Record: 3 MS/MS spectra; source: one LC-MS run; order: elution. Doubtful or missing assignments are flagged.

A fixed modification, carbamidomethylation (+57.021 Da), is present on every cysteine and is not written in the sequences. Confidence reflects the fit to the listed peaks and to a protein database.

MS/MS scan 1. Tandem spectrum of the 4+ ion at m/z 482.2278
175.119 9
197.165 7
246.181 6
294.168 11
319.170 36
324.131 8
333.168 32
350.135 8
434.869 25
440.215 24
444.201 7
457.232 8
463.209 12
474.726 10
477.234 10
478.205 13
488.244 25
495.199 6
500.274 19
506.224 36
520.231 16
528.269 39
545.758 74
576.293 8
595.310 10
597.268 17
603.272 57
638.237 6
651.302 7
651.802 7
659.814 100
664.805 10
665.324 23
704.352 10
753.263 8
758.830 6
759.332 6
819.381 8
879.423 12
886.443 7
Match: unidentified
Neutral mass: 1924.882 Da

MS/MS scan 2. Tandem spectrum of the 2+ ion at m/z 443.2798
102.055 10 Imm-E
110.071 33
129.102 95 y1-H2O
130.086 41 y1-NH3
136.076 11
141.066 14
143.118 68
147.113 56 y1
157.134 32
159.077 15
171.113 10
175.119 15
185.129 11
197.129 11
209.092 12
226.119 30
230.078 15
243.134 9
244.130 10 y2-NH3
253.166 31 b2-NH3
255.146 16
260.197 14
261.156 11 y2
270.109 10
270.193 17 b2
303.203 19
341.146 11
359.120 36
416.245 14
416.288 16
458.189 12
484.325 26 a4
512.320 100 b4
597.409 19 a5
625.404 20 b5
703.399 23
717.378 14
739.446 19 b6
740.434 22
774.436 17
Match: IRIEINK
Confidence: 70%
Neutral mass: 884.545 Da

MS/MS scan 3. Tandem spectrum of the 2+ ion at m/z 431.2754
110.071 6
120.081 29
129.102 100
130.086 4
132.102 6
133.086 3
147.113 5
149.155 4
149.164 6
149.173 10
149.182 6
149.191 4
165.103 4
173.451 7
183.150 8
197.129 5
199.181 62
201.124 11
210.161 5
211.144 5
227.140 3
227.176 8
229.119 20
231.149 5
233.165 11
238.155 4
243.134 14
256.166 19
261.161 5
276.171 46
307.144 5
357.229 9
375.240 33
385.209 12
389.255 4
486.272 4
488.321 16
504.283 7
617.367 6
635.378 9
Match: unassigned
Neutral mass: 860.536 Da

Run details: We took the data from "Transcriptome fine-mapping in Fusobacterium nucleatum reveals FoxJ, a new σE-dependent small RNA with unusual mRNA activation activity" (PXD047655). The sample under study is from Fusobacterium nucleatum subsp. nucleatum ATCC 23726. The study maps transcript 5' and 3' ends in Fusobacterium nucleatum and characterises FoxJ, a sigma E-dependent small RNA. Proteomics compared cells overexpressing FoxJ from a plasmid with empty-plasmid controls, by analysis of an excised SDS gel band and by label-free total proteome analysis. Experimental condition: strain: ATCC 23726; material: cells; genome: NZ_CP028109.1. Proteins were subjected to digestion with trypsin. Acquired on Orbitrap Fusion with HCD.